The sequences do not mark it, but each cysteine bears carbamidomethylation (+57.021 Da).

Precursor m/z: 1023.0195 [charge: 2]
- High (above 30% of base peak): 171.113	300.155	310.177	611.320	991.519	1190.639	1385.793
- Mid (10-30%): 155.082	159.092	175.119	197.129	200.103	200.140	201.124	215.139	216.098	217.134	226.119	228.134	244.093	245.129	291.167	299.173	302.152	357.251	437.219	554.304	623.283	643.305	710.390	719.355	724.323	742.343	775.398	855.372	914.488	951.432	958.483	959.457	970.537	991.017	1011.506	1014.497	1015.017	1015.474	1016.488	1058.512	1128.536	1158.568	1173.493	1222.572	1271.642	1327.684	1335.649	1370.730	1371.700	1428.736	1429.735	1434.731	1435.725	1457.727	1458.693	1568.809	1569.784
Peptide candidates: {"GLEIGM(ox)THGYFLVGPFYK": "secure"}
Theoretical neutral mass: 2044.0128 Da
Precursor error: +5.7 ppm
Explained intensity: 43%
Order taken from the database: G1-L2, I4-M6, G9-Y10, P15-F16, Y17-K18
Identified fragments:
| m/z | ion |
|---|---|
| 611.320 | y5 |
| 310.177 | y2 |
| 171.113 | b2 |
| 300.155 | b3 |
| 1190.639 | y10 |
| 554.304 | y4 |
| 1327.684 | y11 |
| 710.390 | y6 |
| 991.017 | precursor-CH4SO^2+ |
| 1435.725 | b13 iso1 |
| 302.152 | GPF internal |
| 1434.731 | b13 |
| 1335.649 | b12 |
| 1429.735 | y12 iso1 |
| 1428.736 | y12 |
| 1271.642 | b12-CH4SO |
| 970.537 | y8 |
| 1158.568 | b11-CH4SO |
| 1014.497 | precursor-NH3^2+ |
| 1222.572 | b11 |

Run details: The peptides result from digestion with trypsin. The mass spectrometer used for acquisition was Q Exactive.